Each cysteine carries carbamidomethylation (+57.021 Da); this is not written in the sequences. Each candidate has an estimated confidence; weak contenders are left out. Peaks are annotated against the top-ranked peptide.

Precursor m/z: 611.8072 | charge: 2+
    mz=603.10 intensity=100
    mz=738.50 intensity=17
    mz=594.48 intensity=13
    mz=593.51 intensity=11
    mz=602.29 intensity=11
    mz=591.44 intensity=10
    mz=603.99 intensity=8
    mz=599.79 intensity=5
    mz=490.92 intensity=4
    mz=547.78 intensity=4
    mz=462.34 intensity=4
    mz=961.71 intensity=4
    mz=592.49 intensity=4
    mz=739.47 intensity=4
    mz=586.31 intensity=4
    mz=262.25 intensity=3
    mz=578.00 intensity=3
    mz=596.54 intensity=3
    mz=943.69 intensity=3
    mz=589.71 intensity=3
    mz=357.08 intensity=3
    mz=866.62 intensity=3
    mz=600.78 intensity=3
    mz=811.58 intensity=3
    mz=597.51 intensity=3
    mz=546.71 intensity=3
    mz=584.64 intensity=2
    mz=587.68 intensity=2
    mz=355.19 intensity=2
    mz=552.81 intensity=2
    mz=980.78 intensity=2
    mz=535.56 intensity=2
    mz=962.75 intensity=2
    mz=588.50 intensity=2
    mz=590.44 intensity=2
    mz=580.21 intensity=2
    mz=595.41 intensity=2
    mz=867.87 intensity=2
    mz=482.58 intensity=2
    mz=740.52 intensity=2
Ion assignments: 262.25 y2 | 462.34 y4 | 591.44 y5 | 738.50 y6 | 866.62 y7 | 490.92 y8++ | 961.71 b8 | 943.69 b8-H2O | 603.10 p-H2O++ | 592.49 y5 M+1 | 739.47 y6 M+1
Assignment: ELNKFEAESR
P(correct): 99%
Modified residues: none
Molecular formula: C52H83N15O19
Calculated monoisotopic mass: 1221.5990 Da
Mass error: +0.7 ppm
Matched intensity: 60%
Cleavages seen: 6 of 9
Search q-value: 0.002
Neutral mass: 1221.600 Da
Cleavage: one end was not made by the enzyme

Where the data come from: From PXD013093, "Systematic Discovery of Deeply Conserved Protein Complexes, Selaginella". Derived from Selaginella moellendorffii. Sample conditions: run type: fraction series; material: green tissue; extract: native protein extract, size exclusion chromatography; fraction: SEC fraction 30. Proteins were cut into peptides with trypsin. Instrument: Orbitrap Fusion Lumos. Fragment m/z values are accurate only to about 0.5.